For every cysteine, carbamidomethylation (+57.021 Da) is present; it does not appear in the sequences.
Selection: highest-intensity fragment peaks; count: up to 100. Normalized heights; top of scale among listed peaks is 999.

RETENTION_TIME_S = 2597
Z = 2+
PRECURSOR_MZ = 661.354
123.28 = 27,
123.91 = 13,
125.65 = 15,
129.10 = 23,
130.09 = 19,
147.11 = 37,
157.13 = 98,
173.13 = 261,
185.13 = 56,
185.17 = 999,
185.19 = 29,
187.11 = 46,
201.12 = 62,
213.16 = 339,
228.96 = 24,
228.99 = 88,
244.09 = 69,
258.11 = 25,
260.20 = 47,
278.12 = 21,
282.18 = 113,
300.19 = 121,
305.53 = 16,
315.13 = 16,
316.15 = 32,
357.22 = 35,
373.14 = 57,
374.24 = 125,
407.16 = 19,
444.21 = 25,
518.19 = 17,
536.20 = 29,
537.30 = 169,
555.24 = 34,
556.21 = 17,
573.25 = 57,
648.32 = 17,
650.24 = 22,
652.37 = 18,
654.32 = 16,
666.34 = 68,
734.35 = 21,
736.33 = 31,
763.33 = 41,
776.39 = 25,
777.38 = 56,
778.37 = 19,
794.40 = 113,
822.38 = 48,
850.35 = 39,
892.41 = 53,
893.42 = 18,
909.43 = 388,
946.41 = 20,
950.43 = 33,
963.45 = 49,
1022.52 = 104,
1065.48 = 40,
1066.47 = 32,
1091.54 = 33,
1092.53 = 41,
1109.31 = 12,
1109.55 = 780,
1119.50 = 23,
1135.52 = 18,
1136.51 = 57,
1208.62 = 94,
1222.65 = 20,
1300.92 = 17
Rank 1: IVSIDQEYNLK
Certainty: firm, 99%
Modifications: none
Share of listed intensity explained: 79%
Measured neutral mass: 1320.693 Da
Annotated peaks:
- y1-18, 129.10
- y1-17, 130.09
- y1, 147.11
- int(SI-28), 173.13
- a2, 185.17
- int(VS), 187.11
- int(SI), 201.12
- b2, 213.16
- int(DQ), 244.09
- int(QE), 258.11
- y2, 260.20
- int(YN), 278.12
- b3-18, 282.18
- b3, 300.19
- int(SID), 316.15
- y3-17, 357.22
- int(DQE), 373.14
- y3, 374.24
- int(SIDQ), 444.21
- y4, 537.30
- y5, 666.34
- y6-18, 776.39
- y6-17, 777.38
- y6, 794.40
- y7-17, 892.41
- y7, 909.43
- y8, 1022.52
- y9-18, 1091.54
- y9-17, 1092.53
- y9, 1109.55
- y10, 1208.62

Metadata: Recorded for this sample: organism: Metallosphaera javensis; material: whole cells; treatment: none (host monoculture). Digestion enzyme: trypsin. MS/MS on Orbitrap Exploris 480, fragmentation by HCD.